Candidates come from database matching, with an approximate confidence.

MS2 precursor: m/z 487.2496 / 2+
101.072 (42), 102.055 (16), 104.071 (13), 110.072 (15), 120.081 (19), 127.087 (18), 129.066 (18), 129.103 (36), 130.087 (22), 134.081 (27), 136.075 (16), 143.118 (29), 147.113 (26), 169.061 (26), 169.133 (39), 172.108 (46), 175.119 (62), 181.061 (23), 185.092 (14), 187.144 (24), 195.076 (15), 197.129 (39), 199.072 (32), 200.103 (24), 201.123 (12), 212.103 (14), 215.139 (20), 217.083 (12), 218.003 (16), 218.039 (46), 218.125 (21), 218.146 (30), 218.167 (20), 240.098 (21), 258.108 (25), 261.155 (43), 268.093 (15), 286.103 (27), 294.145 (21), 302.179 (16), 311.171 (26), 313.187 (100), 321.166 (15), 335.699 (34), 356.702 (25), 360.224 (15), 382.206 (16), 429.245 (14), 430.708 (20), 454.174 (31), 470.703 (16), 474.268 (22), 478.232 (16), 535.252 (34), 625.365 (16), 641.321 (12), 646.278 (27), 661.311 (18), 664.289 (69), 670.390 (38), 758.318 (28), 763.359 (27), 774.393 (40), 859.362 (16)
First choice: [Carbamidomethyl]-AALEEVER - 0.75; alternatively QALEDLER - 0.05
The evidence is split between these peptides.
Assignments for the leading candidate: b3 (313.187), y1 (175.119), a2 (172.108), a1 (101.072), y6 (774.393), b2 (200.103), y5 (661.311), b1 (129.066), imm E (102.055)

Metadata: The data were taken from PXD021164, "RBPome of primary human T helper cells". The biological source of the sample is Homo sapiens. Experimental condition: material: CD4+ T helper cells (TH0 culture); treatment: UV crosslinking; extract: oligo-dT RNA interactome capture eluate, RNase treated. Digestion enzyme: trypsin. Run on Q Exactive HF, fragmented with HCD.